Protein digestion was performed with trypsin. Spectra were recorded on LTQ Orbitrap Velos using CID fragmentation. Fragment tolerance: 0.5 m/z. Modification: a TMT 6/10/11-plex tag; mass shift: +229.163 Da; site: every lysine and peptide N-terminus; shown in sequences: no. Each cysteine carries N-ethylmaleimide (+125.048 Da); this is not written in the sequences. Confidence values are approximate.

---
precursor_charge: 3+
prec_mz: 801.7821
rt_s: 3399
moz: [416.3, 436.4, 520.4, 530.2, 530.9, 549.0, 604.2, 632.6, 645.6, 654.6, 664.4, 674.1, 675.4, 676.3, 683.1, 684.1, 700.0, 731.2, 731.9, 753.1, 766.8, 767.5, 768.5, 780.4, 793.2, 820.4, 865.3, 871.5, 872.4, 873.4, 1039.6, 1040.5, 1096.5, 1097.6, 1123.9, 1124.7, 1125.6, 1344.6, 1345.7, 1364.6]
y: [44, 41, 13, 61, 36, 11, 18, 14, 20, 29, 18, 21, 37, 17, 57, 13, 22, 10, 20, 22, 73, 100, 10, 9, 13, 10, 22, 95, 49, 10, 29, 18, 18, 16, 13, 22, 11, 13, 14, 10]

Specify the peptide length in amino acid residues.
15 residues long.

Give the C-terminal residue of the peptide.
K, that is, lysine.

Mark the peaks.
y3 (675.4) | y5 (871.5) | y5²⁺ (436.4) | y7 (1039.6) | y7²⁺ (520.4) | y8 (1096.5) | y8²⁺ (549.0) | y10 (1344.6) | b3²⁺ (416.3) | b5²⁺ (530.2) | b6²⁺ (604.2) | b7²⁺ (654.6) | b8 (1364.6) | b8²⁺ (683.1) | b9²⁺ (731.9) | b10²⁺ (766.8) | b12²⁺ (865.3) | b8-H2O²⁺ (674.1) | y3+i (676.3) | y5+i (872.4) | y7+i (1040.5)

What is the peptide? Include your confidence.
* KEDIDFTGPAPVCAK: 99%

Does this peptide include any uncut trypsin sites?
Yes; the enzyme missed 1, after K1.

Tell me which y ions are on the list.
y3, y5, y7, y8 and y10.

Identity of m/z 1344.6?
mz=1344.6; ion=y10; description=the last 10 residues (FTGPAPVCAK), charge 1+

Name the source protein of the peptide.
Probable leucine--tRNA ligase, mitochondrial (Lars2, Q8VDC0), residues 613 to 627.